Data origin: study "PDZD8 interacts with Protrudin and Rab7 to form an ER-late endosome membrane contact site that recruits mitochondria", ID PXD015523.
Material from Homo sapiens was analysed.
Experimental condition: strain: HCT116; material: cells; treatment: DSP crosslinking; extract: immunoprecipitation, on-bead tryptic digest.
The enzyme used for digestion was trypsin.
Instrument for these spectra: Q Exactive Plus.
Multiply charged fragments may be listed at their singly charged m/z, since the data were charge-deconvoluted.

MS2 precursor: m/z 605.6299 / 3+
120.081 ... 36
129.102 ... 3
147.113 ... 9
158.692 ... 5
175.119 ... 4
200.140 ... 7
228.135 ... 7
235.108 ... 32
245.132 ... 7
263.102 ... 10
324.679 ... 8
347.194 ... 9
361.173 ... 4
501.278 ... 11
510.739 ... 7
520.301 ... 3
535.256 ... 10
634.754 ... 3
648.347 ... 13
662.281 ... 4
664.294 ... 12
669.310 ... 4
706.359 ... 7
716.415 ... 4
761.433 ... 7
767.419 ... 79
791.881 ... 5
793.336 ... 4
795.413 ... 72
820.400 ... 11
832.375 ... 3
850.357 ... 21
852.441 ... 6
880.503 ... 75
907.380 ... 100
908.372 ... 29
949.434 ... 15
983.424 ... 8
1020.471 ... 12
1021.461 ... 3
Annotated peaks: 120.081: imm(F), 129.102: y1-H2O, 147.113: y1, 228.135: internal IGG, 235.108: internal DF-CO, 263.102: internal DF, 324.679: b5 2+, 347.194: y3, 501.278: b4, 510.739: y10 2+, 535.256: y5, 648.347: b5, 664.294: y6, 767.419: a6, 793.336: y7, 795.413: b6, 850.357: y8, 907.380: y9, 1020.471: y10
First choice: RKTDFFIGGEEGMAEK (0.99)
Mods: none | Formula: C79H123N21O26S | Monoisotopic mass: 1813.8669 Da | Protein: Nuclear migration protein nudC (NUDC, Q9Y266) | Protein positions: 38-53 | Precursor neutral mass: 1813.868 Da | Residues whose order the peaks leave open: R1-D4, G12-M13, A14-E15